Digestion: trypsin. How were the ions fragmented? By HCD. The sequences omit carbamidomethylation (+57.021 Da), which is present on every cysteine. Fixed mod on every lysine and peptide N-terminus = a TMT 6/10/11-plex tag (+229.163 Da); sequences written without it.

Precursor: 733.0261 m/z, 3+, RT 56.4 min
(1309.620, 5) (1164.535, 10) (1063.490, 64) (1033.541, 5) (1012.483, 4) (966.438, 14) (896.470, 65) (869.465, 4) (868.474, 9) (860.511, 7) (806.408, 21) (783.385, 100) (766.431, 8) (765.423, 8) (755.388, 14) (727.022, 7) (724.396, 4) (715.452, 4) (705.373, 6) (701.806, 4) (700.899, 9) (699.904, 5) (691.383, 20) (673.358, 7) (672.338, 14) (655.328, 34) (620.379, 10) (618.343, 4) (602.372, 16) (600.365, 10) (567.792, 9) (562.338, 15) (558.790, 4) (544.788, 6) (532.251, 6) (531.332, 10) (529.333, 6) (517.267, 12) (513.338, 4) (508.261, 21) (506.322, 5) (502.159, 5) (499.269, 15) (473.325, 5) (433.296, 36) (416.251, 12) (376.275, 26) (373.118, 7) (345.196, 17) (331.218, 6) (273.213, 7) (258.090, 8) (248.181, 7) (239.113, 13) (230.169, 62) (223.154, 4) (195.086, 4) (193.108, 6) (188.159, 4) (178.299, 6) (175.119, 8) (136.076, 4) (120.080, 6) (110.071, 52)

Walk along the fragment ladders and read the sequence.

Precursor: m/z 733.0261; charge: 3+; neutral mass: 2196.056 Da.

Here is the y series, read from the C-terminus and starting from water plus a proton (19.018):
y1 376.275: +357.257 = K(+229.16)
y2 433.296: +57.021 = G
y3 562.338: +129.042 = E
y4 691.383: +129.045 = E
y5 806.408: +115.025 = D
y6 966.438: +160.030 = C(+57.02)
y7 1063.490: +97.052 = P
y8 1164.535: +101.045 = T
Delta (MH+ - last y): 1032.53 = unidentified residues

b series, reading in from the N-terminus, initial value a proton (1.007):
b1 345.196: +344.189 = D with the terminal +229.16
b2 508.261: +163.065 = Y
b3 655.328: +147.067 = F
b4 783.385: +128.057 = Q
b5 896.470: +113.085 = L/I

Between the cleavages of b 896.470 and y 1164.535, by the precursor mass: 137.07 = H

DYFQIHTPCDEEGK is the matched peptide, and its calculated mass is 2196.056 Da. These steps cannot tell L from I.

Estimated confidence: very high
Matched peaks:
110.071,imm(H)
120.080,imm(F)
136.076,imm(Y)
230.169,cleaved tag
239.113,int HT
258.090,int PC
345.196,b1
373.118,int PCD
376.275,y1
433.296,y2
502.159,int PCDE
508.261,b2
517.267,b6^2
532.251,y7^2
558.790,b7-H2O^2
562.338,y3
567.792,b7^2
655.328,b3
691.383,y4
727.022,precursor-H2O^3
755.388,a4
783.385,b4
806.408,y5
868.474,a5
896.470,b5
966.438,y6
1063.490,y7
1164.535,y8